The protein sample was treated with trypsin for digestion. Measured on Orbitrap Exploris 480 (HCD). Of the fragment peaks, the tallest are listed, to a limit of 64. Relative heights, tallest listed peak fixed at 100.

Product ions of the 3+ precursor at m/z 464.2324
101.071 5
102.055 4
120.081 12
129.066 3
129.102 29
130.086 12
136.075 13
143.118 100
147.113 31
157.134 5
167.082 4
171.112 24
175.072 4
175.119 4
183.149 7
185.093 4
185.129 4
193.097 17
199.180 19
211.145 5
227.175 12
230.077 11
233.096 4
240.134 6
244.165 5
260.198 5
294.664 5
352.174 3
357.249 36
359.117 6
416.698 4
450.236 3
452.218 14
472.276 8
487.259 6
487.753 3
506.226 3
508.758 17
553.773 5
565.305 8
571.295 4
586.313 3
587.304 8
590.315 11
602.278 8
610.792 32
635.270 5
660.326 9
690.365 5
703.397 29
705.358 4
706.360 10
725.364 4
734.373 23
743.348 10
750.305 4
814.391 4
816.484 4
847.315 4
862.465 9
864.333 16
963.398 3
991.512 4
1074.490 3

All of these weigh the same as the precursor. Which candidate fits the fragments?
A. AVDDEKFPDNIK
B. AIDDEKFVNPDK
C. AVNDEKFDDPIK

Option C: AVNDEKFDDPIK. Matched fragment ions of the b and y series: 6 for A, 3 for B and 12 for C.

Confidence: 0.99
Labelled peaks: {"imm E": 102.06, "imm F": 120.08, "y(1)-H2O": 129.10, "y(1)-NH3": 130.09, "a(2)": 143.12, "y(1)": 147.11, "b(2)": 171.11, "int(PI-CO)": 183.15, "int(PI)": 211.15, "int(ND)": 230.08, "y(2)": 260.20, "y(3)": 357.25, "int(NDE)": 359.12, "y(4)": 472.28, "int(KFDD)": 506.23, "y(9)²⁺": 553.77, "y(5)": 587.30, "y(10)-NH3²⁺": 602.28, "y(10)²⁺": 610.79, "y(11)²⁺": 660.33, "y(6)": 734.37, "y(7)": 862.47, "y(8)": 991.51}